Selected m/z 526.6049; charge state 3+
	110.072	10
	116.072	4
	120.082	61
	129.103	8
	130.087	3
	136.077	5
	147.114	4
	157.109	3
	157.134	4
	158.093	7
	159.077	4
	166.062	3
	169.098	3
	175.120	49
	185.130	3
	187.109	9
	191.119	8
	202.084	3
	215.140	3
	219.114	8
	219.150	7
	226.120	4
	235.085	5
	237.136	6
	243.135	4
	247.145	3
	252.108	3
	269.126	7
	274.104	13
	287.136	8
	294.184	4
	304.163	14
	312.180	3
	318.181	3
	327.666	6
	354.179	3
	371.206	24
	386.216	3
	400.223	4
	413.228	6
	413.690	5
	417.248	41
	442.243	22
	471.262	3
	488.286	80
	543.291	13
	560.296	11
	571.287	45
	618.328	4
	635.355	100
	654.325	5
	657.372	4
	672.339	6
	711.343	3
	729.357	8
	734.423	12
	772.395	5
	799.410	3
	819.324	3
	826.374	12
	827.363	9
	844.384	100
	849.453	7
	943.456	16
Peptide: RVDAETGDVFAIER
Probability: 99%
Calculated mass: 1576.7845 Da | Share of listed intensity explained: 86% | Bonds covered: 11 of 13 | From protein: Cadherin-5 (CDH5, P33151) | Taxon: Homo sapiens | Precursor neutral mass: 1576.793 Da | Stretches of unproven order: R1-D3
Peak annotations: 175.120 is y1 +R | 304.163 is y2 +E | 417.248 is y3 +I | 488.286 is y4 +A | 635.355 is y5 +F | 318.181 is y5^2 | 734.423 is y6 +V | 849.453 is y7 +D | 371.206 is b3 +RVD | 442.243 is b4 +A | 571.287 is b5 +E | 672.339 is b6 +T | 729.357 is b7 +G | 844.384 is b8 +D | 943.456 is b9 +V | 157.109 is y1-H2O | 158.093 is y1-NH3 | 287.136 is y2-NH3 | 400.223 is y3-NH3 | 471.262 is y4-NH3 | 618.328 is y5-NH3 | 354.179 is b3-NH3 | 654.325 is b6-H2O | 327.666 is b6-H2O^2 | 826.374 is b8-H2O | 827.363 is b8-NH3 | 413.690 is b8-H2O^2 | 543.291 is a5 | 157.134 is AI-CO internal | 159.077 is TG internal | 185.130 is AI internal | 191.119 is FA-CO internal | 215.140 is IE-CO internal | 219.114 is FA internal | 219.150 is VF-CO internal | 243.135 is IE internal | 247.145 is VF internal | 274.104 is TGD internal | 120.082 is F immonium

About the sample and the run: The analysed material came from Homo sapiens. Fragmentation mode: HCD.